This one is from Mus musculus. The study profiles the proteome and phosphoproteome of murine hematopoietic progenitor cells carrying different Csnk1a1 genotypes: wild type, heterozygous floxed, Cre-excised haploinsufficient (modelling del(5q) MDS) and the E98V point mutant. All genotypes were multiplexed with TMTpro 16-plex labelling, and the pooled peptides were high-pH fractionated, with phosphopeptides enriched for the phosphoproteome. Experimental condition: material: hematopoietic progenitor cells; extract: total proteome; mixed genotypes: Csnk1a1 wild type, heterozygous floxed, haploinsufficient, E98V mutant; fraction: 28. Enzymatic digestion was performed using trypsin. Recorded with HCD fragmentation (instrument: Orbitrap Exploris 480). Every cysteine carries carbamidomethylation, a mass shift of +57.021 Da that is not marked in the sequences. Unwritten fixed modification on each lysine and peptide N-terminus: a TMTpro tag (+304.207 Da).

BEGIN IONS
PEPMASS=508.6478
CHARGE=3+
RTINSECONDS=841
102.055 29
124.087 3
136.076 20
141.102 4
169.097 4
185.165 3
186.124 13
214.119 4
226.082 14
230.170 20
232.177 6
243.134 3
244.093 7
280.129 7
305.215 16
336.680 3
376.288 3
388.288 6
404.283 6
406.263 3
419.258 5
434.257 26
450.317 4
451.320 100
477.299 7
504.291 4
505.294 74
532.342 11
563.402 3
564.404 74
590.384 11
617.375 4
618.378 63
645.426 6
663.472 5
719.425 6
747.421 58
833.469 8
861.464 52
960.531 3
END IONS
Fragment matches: 451.320 y1, 564.404 y2, 663.472 y3, 434.257 b1, 505.294 b2, 618.378 b3, 747.421 b4, 861.464 b5, 960.531 b6, 406.263 a1, 477.299 a2, 590.384 a3, 719.425 a4, 833.469 a5, 186.124 internal NV-CO, 214.119 internal NV, 226.082 internal EN-H2O, 243.134 internal LE, 244.093 internal EN, 102.055 immonium E, 305.215 intact tag
Leading candidate: EALENVIK
Reliability: secure
Competing matches: none close
Chemical formula: C56[13C]14H120N12[15N]4O20 | Theoretical neutral mass: 1522.9216 Da | Error: -0.0 ppm | Matched intensity: 83% | Backbone bonds with an ion: 7 of 7 | Protein's organism: Mus musculus | Observed mass: 1522.922 Da | Residues whose order the peaks leave open: none